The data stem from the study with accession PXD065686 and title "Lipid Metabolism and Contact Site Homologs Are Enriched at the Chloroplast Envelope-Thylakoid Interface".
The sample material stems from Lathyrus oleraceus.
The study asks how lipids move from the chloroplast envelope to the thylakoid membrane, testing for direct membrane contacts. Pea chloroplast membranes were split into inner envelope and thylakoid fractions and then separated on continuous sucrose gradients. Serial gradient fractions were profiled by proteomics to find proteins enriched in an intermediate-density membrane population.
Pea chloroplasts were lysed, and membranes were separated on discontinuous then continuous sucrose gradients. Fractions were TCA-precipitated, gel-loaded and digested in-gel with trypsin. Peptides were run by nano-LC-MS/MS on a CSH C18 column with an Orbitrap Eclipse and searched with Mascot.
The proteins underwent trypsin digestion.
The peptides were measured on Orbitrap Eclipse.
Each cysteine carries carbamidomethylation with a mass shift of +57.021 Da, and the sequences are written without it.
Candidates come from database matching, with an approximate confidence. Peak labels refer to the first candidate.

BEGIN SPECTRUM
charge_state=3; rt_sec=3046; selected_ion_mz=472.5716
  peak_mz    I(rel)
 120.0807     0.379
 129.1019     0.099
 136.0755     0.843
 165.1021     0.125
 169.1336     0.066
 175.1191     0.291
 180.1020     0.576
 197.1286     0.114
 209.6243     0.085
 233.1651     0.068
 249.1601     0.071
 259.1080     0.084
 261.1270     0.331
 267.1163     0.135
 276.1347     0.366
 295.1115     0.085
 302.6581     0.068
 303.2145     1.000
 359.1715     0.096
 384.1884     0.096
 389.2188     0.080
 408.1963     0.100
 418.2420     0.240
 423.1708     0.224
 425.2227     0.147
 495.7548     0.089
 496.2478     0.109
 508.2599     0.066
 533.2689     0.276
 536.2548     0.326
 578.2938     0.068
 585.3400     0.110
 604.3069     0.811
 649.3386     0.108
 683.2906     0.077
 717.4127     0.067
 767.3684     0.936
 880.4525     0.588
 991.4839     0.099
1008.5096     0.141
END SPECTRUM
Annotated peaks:
y1 +R 175.1191
y2 +K 303.2145
y3 +D 418.2420
y3^2+ 209.6243
y4 +D 533.2689
y5 +A 604.3069
y5^2+ 302.6581
y6 +Y 767.3684
y6^2+ 384.1884
y7 +I 880.4525
y8 +Q 1008.5096
y9^2+ +F 578.2938
b2 +IM[+15.9949] 261.1270
b3 +F 408.1963
b4 +Q 536.2548
b5 +I 649.3386
y8-17 991.4839
y8-18^2+ 495.7548
y8-17^2+ 496.2478
b2-64 197.1286
b5-64 585.3400
a4 508.2599
internal-M[+15.9949]F-28 267.1163
internal-FQ 276.1347
internal-M[+15.9949]F 295.1115
internal-FQI 389.2188
internal-M[+15.9949]FQ 423.1708
immonium F 120.0807
immonium Y 136.0755
Leading candidate: IM[+15.9949]FQIYADDKR [0.99]
PTMs: oxidation on M2 | Formula: C63H98N16O19S | Mass error: +1.0 ppm | Backbone bonds with an ion: 9 of 10 | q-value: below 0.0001 | Observed mass: 1414.693 Da | Order taken from the database: I1-M2